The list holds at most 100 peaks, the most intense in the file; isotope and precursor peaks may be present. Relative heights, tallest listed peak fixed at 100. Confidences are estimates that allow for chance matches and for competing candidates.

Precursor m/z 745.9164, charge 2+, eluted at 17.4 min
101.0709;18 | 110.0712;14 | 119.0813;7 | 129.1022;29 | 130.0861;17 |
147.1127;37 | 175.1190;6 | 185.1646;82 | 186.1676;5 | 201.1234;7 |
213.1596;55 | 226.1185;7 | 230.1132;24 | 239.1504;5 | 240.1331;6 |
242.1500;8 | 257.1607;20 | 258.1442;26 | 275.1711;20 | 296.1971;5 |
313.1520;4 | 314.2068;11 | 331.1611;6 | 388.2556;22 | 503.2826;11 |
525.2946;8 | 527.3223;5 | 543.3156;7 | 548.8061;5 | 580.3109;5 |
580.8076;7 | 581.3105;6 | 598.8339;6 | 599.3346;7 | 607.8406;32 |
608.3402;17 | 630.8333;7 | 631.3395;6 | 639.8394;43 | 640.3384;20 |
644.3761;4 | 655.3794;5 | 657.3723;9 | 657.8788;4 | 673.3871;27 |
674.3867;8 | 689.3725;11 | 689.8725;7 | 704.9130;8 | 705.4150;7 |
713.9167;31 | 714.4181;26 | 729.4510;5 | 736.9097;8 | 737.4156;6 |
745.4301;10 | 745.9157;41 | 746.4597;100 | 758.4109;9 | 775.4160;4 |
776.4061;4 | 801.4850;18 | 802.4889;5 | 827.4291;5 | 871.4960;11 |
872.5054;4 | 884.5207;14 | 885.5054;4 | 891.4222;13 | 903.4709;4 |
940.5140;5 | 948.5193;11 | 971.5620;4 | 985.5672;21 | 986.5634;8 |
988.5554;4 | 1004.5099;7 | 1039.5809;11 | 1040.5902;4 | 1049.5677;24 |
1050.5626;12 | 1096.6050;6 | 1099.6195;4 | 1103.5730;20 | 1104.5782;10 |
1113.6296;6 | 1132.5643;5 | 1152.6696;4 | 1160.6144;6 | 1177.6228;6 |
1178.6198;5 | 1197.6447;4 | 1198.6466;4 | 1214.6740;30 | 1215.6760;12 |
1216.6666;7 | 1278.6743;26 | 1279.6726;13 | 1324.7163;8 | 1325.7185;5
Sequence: IVTQTM(ox)KGLDIQK [0.99]
Mods: oxidation on M6 | Monoisotopic mass: 1489.8174 Da | Mass error: +0.6 ppm | Bonds covered: 11 of 12 | From protein: Beta-lactoglobulin (LGB, P02754) | Position in protein: 18-30 | Order not fixed by the main ion series: G8-L9
Fragment matches: imm(Q) = 101.0709, y(1)-H2O = 129.1022, y(1)-NH3 = 130.0861, y(1) = 147.1127, a(2) = 185.1646, a(2) isotope = 186.1676, internal VT = 201.1234, b(2) = 213.1596, internal TQ = 230.1132, internal IQ = 242.1500, y(2)-H2O = 257.1607, y(2)-NH3 = 258.1442, y(2) = 275.1711, b(3)-H2O = 296.1971, internal TQT-H2O = 313.1520, b(3) = 314.2068, internal TQT = 331.1611, y(3) = 388.2556, y(4) = 503.2826, b(5) = 543.3156, y(10)-H2O++ = 580.3109, y(10)-NH3++ = 580.8076, y(10)-NH3++ isotope = 581.3105, y(5)-NH3 = 599.3346, y(11)-CH4SO++ = 607.8406, y(11)-CH4SO++ isotope = 608.3402, y(11)-H2O++ = 630.8333, y(11)-H2O++ isotope = 631.3395, y(11)++ = 639.8394, y(11)++ isotope = 640.3384, y(6)-H2O = 655.3794, y(12)-CH4SO++ = 657.3723, y(12)-CH4SO++ isotope = 657.8788, y(6) = 673.3871, y(6) isotope = 674.3867, y(12)++ = 689.3725, y(12)++ isotope = 689.8725, p-CH4SO++ = 713.9167, p-CH4SO++ isotope = 714.4181, p-H2O++ = 736.9097, p-H2O++ isotope = 737.4156, p++ = 745.9157, y(7) = 801.4850, y(7) isotope = 802.4889, y(8)-CH4SO = 884.5207, y(8) = 948.5193, y(9)-CH4SO = 985.5672, y(9)-CH4SO isotope = 986.5634, b(9) = 988.5554, b(10)-CH4SO = 1039.5809, b(10)-CH4SO isotope = 1040.5902, y(9) = 1049.5677, y(9) isotope = 1050.5626, b(10) = 1103.5730, b(10) isotope = 1104.5782, y(10)-CH4SO = 1113.6296, b(11)-CH4SO = 1152.6696, y(10) = 1177.6228, y(10) isotope = 1178.6198, y(11)-CH4SO = 1214.6740, y(11)-CH4SO isotope = 1215.6760, y(11) = 1278.6743, y(11) isotope = 1279.6726

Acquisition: The proteins underwent trypsin digestion. The spectra were recorded on Orbitrap Exploris 480.